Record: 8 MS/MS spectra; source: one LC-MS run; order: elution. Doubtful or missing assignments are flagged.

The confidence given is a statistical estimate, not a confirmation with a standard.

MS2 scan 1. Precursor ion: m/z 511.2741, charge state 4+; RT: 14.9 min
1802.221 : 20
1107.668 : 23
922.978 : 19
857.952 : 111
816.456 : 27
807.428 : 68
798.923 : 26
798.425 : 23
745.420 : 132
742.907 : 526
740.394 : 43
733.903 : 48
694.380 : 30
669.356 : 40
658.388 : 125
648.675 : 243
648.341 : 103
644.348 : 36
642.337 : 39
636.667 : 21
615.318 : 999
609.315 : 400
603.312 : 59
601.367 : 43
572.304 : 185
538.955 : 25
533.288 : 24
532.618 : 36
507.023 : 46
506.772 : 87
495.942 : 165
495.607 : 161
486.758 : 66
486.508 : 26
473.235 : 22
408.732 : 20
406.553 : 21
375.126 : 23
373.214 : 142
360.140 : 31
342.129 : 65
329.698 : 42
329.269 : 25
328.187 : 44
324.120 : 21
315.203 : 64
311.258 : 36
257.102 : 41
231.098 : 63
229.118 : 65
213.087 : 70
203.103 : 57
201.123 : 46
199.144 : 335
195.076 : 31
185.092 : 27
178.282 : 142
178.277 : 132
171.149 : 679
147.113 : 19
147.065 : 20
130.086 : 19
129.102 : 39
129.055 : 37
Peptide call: VVETEPGIKGDTASGGTKPAK, 99%
Protein match: Elongation factor P (efp, P49778)
Fragment matches: 129.102 = y1-H2O, 130.086 = y1-NH3, 147.113 = y1, 171.149 = a2, 199.144 = b2, 201.123 = int. VE-CO, 203.103 = int. ET-CO, 213.087 = int. ET-H2O, 229.118 = int. VE, 231.098 = int. ET, 315.203 = y3, 328.187 = b3, 329.698 = y7^2, 342.129 = int. ETE-H2O, 360.140 = int. ETE, 373.214 = y8^2, 406.553 = y13^3, 408.732 = y9^2, 486.508 = y20^4, 495.607 = y16^3, 495.942 = y16^3 13C, 506.772 = precursor-H2O^4, 507.023 = precursor-NH3^4, 572.304 = y18^3, 601.367 = y6, 615.318 = y19^3, 648.341 = y20^3, 658.388 = y7, 694.380 = y15^2, 733.903 = y16-H2O^2, 742.907 = y16^2, 745.420 = y8, 798.425 = y17-H2O^2, 798.923 = y17-NH3^2, 807.428 = y17^2, 816.456 = y9, 857.952 = y18^2

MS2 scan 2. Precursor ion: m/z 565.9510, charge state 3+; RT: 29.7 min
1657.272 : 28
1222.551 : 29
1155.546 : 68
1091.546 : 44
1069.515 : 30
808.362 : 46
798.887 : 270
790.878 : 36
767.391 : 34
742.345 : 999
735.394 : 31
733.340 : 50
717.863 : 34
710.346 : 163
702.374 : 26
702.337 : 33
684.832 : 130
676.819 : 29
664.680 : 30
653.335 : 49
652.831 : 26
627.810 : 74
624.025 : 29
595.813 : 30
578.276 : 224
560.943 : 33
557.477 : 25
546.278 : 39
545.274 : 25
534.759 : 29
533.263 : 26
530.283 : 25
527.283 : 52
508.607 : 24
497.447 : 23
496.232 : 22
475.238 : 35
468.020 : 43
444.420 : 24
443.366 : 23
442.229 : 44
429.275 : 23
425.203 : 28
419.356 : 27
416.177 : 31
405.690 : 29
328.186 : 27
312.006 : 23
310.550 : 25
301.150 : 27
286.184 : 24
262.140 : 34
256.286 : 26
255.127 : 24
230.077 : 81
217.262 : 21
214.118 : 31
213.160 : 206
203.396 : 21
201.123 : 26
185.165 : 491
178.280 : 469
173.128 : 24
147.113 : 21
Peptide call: VLDNVSFIM(ox)NREDK, 99%
Protein match: Uncharacterized ABC transporter ATP-binding protein YkpA (ykpA, O31716)
Fragment matches: 147.113 = y1, 185.165 = a2, 213.160 = b2, 214.118 = int. NV, 230.077 = int. DN, 262.140 = y2, 301.150 = int. NVS, 328.186 = b3, 416.177 = int. DNVS, 425.203 = b4-NH3, 442.229 = b4, 534.759 = y8^2, 546.278 = y9-CH4SO^2, 578.276 = y9^2, 595.813 = y10-CH4SO^2, 627.810 = y10^2, 652.831 = y11-CH4SO^2, 653.335 = b11^2, 684.832 = y11^2, 710.346 = y12-CH4SO^2, 717.863 = b12^2, 733.340 = y12-H2O^2, 742.345 = y12^2, 798.887 = y13^2, 808.362 = y6, 1091.546 = y9-CH4SO, 1155.546 = y9

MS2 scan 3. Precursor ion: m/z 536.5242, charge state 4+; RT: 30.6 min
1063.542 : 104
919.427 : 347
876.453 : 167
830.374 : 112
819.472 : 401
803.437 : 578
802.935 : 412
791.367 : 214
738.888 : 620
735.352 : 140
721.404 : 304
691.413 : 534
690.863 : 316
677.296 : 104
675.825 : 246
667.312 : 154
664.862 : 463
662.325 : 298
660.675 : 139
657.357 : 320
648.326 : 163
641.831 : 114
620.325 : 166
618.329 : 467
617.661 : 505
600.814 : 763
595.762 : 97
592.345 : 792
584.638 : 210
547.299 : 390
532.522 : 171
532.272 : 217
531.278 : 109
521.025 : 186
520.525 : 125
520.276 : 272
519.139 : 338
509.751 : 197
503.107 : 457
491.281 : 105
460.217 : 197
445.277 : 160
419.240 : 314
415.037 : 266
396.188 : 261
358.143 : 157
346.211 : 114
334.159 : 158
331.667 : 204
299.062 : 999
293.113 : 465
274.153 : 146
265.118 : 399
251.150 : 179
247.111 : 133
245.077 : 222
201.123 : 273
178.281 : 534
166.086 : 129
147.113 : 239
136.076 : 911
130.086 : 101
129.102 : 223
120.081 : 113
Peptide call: YEVM(ox)YIIRPNIDEESKK, 99%
Protein match: Small ribosomal subunit protein bS6 (rpsF, P21468)
Fragment matches: 129.102 = y1-H2O, 130.086 = y1-NH3, 136.076 = imm. Y, 147.113 = y1, 265.118 = a2, 293.113 = b2, 491.281 = y4, 520.525 = precursor-CH4SO^4, 532.272 = precursor-NH3^4, 532.522 = precursor-NH3^4 13C, 584.638 = y14^3, 617.661 = y15^3, 620.325 = y5, 648.326 = b10^2, 660.675 = y16^3, 664.862 = y11^2, 721.404 = y12^2, 735.352 = y6, 802.935 = y13^2, 803.437 = y13^2 13C, 876.453 = y14^2

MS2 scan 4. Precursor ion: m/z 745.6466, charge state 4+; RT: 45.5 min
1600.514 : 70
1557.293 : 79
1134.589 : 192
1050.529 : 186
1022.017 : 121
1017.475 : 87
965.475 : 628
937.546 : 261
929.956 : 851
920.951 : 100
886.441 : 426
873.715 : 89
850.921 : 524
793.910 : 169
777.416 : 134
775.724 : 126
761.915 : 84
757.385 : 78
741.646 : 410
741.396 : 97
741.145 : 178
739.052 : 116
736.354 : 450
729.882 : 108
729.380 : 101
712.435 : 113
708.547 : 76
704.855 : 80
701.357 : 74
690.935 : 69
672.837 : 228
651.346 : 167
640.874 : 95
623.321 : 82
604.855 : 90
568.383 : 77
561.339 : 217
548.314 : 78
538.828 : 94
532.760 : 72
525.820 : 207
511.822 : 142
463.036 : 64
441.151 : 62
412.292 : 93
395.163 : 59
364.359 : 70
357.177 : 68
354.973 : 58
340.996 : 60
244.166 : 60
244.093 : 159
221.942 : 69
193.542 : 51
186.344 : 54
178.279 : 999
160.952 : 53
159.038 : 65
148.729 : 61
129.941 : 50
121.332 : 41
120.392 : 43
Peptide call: KVAIVGSGPAGLASADQLNQAGHSVTVFER, 90%
Protein match: Glutamate synthase [NADPH] small chain (gltB, O34399)
Fragment matches: 244.093 = int. DQ, 357.177 = int. DQL, 412.292 = b4, 525.820 = b12^2, 561.339 = b13^2, 568.383 = b6, 604.855 = b14^2, 651.346 = y5, 672.837 = y12^2, 712.435 = b8, 729.380 = y13^2, 729.882 = y13^2 13C, 741.145 = precursor-H2O^4, 741.396 = precursor-NH3^4, 761.915 = b17^2, 775.724 = y23^3, 850.921 = y15^2, 886.441 = y16^2, 920.951 = y17-H2O^2, 929.956 = y17^2, 937.546 = b11, 965.475 = y18^2, 1022.017 = y19^2, 1050.529 = y20^2

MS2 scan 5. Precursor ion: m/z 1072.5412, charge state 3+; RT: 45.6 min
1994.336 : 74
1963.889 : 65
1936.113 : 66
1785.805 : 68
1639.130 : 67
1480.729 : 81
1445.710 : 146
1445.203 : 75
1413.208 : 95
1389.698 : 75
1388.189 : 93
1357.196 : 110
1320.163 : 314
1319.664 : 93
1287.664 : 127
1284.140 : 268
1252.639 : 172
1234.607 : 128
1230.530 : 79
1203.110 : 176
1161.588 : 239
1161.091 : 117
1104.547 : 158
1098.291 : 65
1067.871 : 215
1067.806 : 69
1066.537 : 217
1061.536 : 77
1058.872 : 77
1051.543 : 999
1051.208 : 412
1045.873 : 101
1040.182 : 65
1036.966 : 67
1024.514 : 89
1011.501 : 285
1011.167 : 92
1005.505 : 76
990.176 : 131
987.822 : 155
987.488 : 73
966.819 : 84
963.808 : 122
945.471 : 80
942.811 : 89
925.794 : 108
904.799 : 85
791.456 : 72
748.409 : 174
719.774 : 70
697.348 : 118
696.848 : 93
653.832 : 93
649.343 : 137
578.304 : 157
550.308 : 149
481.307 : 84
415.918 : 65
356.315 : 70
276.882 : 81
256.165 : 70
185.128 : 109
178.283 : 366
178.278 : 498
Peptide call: ALAAGGHAVM(ox)LGSLLAGTSESPGETEIYQGRR, 90%
Protein match: Inosine-5'-monophosphate dehydrogenase (guaB, P21879)
Fragment matches: 185.128 = b2, 256.165 = b3, 550.308 = a7, 578.304 = b7, 649.343 = b8, 696.848 = y12^2, 697.348 = y12^2 13C, 748.409 = b9, 987.488 = y29^3, 987.822 = y29^3 13C, 1005.505 = y8-NH3, 1011.167 = y30^3, 1011.501 = y30^3 13C, 1051.208 = precursor-CH4SO^3, 1051.543 = precursor-CH4SO^3 13C, 1066.537 = precursor-H2O^3, 1104.547 = y21^2, 1161.091 = y22^2, 1161.588 = y22^2 13C, 1234.607 = y23^2, 1284.140 = y24^2, 1287.664 = y25-CH4SO^2, 1319.664 = y25^2, 1388.189 = y26^2, 1413.208 = y28-CH4SO^2, 1445.203 = y28^2, 1445.710 = y28^2 13C, 1480.729 = y29^2

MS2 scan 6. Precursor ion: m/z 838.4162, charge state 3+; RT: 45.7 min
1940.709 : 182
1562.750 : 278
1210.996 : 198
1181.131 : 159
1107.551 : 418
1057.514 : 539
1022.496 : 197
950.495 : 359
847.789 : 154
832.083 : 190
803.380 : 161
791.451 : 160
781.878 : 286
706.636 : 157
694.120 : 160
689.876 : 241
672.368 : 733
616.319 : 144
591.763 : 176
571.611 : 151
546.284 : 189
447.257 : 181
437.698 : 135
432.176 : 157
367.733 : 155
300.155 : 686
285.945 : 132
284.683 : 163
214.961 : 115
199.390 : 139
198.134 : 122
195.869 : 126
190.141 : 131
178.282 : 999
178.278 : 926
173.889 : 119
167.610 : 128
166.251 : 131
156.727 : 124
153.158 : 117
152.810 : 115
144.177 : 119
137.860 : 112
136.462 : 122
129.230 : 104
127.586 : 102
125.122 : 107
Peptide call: LADAVPEM(ox)IENLFNHEERLEK, 50%
Fragment matches: 300.155 = b3, 1022.496 = y16^2, 1107.551 = y18^2

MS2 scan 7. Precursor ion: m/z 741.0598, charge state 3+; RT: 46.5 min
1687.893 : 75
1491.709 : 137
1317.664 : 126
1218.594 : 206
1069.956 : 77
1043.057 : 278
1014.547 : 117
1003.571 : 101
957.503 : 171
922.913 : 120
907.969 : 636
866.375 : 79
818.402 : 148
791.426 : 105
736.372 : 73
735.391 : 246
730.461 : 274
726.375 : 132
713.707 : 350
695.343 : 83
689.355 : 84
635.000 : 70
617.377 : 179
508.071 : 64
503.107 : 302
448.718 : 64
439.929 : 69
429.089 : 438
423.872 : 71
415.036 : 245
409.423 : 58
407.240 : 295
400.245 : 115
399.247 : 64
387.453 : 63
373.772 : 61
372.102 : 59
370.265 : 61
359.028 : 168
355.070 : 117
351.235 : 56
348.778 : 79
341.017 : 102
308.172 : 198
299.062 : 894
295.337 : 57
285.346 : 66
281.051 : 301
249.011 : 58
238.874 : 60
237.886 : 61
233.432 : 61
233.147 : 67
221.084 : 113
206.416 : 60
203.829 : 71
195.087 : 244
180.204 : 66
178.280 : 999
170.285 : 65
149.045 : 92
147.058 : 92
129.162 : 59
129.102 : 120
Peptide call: HGIVPIIC[+71.0371]VGETLEEREAGK, 90%
Protein match: Triosephosphate isomerase (tpiA, P27876)
Fragment matches: 129.102 = y1-H2O, 195.087 = b2, 308.172 = b3, 407.240 = b4, 617.377 = b6, 689.355 = y6, 730.461 = b7, 735.391 = precursor-NH3^3, 818.402 = y7, 907.969 = y16^2, 957.503 = y17^2, 1003.571 = b9, 1218.594 = y11, 1317.664 = y12, 1491.709 = y13

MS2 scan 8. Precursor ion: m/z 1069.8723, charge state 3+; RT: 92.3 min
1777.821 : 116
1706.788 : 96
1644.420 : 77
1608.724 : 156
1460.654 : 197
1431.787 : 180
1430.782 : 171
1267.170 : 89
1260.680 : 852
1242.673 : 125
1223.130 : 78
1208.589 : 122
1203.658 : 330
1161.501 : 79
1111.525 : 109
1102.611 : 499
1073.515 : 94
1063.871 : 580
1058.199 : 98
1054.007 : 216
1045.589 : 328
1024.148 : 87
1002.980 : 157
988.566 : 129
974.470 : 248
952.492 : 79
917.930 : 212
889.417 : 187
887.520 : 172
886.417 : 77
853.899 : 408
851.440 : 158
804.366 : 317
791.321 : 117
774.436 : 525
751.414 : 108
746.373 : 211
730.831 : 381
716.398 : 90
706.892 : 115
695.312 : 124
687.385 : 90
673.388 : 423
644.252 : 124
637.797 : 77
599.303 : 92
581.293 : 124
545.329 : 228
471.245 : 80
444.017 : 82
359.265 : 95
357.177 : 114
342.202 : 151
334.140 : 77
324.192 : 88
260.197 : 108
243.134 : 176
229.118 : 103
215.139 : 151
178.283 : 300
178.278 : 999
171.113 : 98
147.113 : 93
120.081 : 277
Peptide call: EIVEQFGDDQLDAFVAGIGTGGTITGAGEVLK, 99%
Protein match: Cysteine synthase (cysK, P37887)
Fragment matches: 120.081 = imm. F, 147.113 = y1, 171.113 = int. VA, 215.139 = a2, 229.118 = int. VE, 243.134 = b2, 260.197 = y2, 324.192 = b3-H2O, 334.140 = int. DAF, 342.202 = b3, 357.177 = int. VEQ, 359.265 = y3, 471.245 = b4, 545.329 = y5, 581.293 = b5-H2O, 599.303 = b5, 673.388 = y7, 687.385 = y15^2, 706.892 = y16-H2O^2, 746.373 = b6, 751.414 = y17^2, 774.436 = y8, 887.520 = y9, 988.566 = y10, 1045.589 = y11, 1063.871 = precursor-H2O^3, 1102.611 = y12, 1161.501 = b10, 1203.658 = y13, 1242.673 = y14-H2O, 1260.680 = y14, 1430.782 = y16, 1431.787 = y16 13C, 1460.654 = b13, 1706.788 = b15, 1777.821 = b16

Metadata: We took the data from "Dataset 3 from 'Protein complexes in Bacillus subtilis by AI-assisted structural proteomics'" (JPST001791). The origin of the sample is Bacillus subtilis subsp. subtilis str. 168. Sample details: strain: 168; material: cells, soluble proteome; treatment: in-cell crosslinking with DSSO; extract: crosslinked peptides enriched by cation exchange and size exclusion chromatography. Digestion of the proteins employed trypsin. The instrument was Orbitrap Fusion Lumos.